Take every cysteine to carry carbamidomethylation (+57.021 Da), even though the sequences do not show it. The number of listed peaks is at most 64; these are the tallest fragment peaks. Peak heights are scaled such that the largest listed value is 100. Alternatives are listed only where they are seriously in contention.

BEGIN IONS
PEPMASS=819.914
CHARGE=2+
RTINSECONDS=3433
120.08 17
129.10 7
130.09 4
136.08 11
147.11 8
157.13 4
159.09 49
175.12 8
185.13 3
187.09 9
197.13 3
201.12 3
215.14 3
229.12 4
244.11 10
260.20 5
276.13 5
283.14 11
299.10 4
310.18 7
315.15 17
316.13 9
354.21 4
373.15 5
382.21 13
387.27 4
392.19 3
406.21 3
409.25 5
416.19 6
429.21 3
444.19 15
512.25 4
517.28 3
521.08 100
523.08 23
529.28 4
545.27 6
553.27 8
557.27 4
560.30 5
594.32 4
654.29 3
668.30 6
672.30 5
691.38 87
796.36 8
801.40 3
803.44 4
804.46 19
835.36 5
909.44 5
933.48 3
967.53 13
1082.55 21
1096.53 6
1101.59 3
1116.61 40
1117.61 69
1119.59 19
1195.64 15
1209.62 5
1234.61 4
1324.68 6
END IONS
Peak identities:
| m/z | ion |
|---|---|
| 147.11 | y1 +K |
| 310.18 | y2 +Y |
| 409.25 | y3 +V |
| 594.32 | y5 +GQ |
| 691.38 | y6 +P |
| 804.46 | y7 +I |
| 967.53 | y8 +Y |
| 1082.55 | y9 +D |
| 1195.64 | y10 +L |
| 1324.68 | y11 +E |
| 315.15 | b3 +AGW |
| 444.19 | b4 +E |
| 557.27 | b5 +L |
| 672.30 | b6 +D |
| 835.36 | b7 +Y |
| 129.10 | y1-H2O |
| 130.09 | y1-NH3 |
| 654.29 | b6-H2O |
| 416.19 | a4 |
| 529.28 | a5 |
| 283.14 | internal PGQ |
| 373.15 | internal GWE |
| 382.21 | internal PGQV |
| 392.19 | internal LDY |
| 429.21 | internal WEL |
| 545.27 | internal PGQVY |
| 136.08 | immonium Y |
| 159.09 | immonium W |
Assignment: AGWELDYIPGQVYK
P(correct): 99%
Modifications: none | Chemical formula: C78H111N17O22 | Monoisotopic mass: 1637.8090 Da | Intensity explained: 46% | Bonds covered: 10 of 13 | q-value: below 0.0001 | Source protein: beta-N-acetylhexosaminidase (GPY51_11985, A0A6L9JNV1) | Position in protein: 770-783 | Residues the ladder does not order: A1-W3, G10-Q11

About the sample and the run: Sample from Photorhabdus laumondii. The digestion used trypsin. Acquisition instrument: Q Exactive.